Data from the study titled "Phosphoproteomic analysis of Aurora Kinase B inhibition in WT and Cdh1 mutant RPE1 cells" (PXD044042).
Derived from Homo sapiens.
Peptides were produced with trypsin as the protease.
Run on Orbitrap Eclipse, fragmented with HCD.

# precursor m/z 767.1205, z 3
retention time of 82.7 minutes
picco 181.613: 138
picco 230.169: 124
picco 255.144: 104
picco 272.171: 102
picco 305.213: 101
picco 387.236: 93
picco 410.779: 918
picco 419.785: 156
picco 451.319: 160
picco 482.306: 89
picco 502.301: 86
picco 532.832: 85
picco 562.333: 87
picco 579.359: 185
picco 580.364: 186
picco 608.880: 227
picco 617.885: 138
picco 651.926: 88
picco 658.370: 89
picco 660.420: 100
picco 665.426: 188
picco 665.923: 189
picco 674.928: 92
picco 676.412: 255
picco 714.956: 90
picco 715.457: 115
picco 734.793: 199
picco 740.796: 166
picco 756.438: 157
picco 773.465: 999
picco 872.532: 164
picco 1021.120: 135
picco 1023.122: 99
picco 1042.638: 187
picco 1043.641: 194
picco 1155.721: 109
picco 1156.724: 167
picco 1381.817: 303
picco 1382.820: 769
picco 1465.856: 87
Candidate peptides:
#1 (tmtpro)-K(tmtpro)T(ph)PELGIVPPPPIPR | very strong, 99%
Mods: a TMTpro tag on the N-terminus, a TMTpro tag on K1 and phosphorylation on T2
Formula: C92[13C]14H178N21[15N]4O28P
Mass error: +1.5 ppm
Stretches of unproven order: K1-T2, P3-E4, G6-I7, P12-I13, P14-R15
Ions assigned: y2-17 = 255.144, y2 = 272.171, whole tag = 305.213, y7^2+ = 387.236, b2-98^2+ = 410.779, y4 = 482.306, PPPPI internal = 502.301, y5-17 = 562.333, y5 = 579.359, b5-98^2+ = 580.364, b6-98^2+ = 608.880, b7-98^2+ = 665.426, b7-98^2+ isotope = 665.923, y6 = 676.412, b8-98^2+ = 714.956, b8-98^2+ isotope = 715.457, y7-17 = 756.438, y7 = 773.465, y8 = 872.532, y10 = 1042.638, y10 isotope = 1043.641, y11 = 1155.721, y13 = 1381.817